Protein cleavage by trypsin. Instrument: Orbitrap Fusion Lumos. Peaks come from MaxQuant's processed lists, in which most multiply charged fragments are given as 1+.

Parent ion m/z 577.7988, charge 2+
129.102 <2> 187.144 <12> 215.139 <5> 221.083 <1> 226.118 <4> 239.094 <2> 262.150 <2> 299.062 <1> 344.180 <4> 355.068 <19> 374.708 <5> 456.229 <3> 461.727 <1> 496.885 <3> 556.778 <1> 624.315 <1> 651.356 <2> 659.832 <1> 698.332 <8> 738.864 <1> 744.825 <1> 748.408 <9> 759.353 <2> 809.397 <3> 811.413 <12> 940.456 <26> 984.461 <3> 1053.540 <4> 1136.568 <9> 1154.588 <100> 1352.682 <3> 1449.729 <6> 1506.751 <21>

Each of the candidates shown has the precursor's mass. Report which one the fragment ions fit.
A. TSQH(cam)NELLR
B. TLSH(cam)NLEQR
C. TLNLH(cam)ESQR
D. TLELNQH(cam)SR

D
How many b and y ions match? 1 for A, 3 for B, 3 for C and 8 for D.

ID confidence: 0.90
Peak assignments:
1154.588  precursor
940.456  y(7)
811.413  y(6)
187.144  a(2)
698.332  y(5)
215.139  b(2)
1053.540  y(8)
344.180  b(3)
456.229  y(3)
262.150  y(2)
461.727  y(7)-H2O²⁺